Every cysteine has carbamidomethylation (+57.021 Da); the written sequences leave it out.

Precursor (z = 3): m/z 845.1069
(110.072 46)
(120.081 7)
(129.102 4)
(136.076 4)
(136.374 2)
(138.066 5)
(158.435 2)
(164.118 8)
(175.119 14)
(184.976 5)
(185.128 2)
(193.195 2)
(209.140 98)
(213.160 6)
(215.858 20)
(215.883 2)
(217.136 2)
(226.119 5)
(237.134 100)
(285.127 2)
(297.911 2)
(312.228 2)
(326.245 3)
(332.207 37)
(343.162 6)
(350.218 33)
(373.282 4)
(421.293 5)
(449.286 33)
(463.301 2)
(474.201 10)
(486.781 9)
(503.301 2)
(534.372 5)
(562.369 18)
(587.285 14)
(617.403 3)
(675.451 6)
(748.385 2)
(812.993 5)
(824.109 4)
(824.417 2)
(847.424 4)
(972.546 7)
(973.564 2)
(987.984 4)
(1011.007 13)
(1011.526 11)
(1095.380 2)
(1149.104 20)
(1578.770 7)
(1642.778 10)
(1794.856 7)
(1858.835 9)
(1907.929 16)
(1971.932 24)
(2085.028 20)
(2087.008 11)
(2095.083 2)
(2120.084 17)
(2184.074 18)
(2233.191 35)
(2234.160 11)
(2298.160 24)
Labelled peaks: 175.119 is y1+, 503.301 is y5+, 972.546 is y9+, 486.781 is y9++, 748.385 is y14++, 1642.778 is y15+, 1858.835 is y17+, 1971.932 is y18+, 2085.028 is y19+, 2184.074 is y20+, 1149.104 is y21++, 237.134 is b2+, 350.218 is b3+, 449.286 is b4+, 562.369 is b5+, 675.451 is b6+, 1794.856 is y17-CH4SO+, 1907.929 is y18-CH4SO+, 2120.084 is y20-CH4SO+, 332.207 is b3-H2O+, 209.140 is a2+, 421.293 is a4+, 534.372 is a5+, 185.128 is internal AL, 213.160 is internal VL, 312.228 is internal VLV, 326.245 is internal LVI, 110.072 is H immonium, 136.076 is Y immonium
Putative peptide: HVLVILTDM[Oxidation]SSYADALREVSAAR, high
Mods: oxidation on M9; Chemical formula: C109H181N31O36S; Precursor error: -0.7 ppm; Intensity explained: 70%; Bond coverage: 10 of 22; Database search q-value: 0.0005; Neutral mass: 2532.299 Da; Residues the ladder does not order: H1-V2, T7-D8, S10-D14, A15-E18, V19-A22

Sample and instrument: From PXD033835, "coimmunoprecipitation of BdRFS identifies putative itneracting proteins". Species of origin: Brachypodium distachyon. Conditions of this sample: material: leaf; health: healthy; extract: co-immunoprecipitation eluate, in-gel trypsin digest. Protease used: trypsin. Instrument | Q Exactive HF. Multiply charged fragments may be listed at their singly charged m/z, since the data were charge-deconvoluted.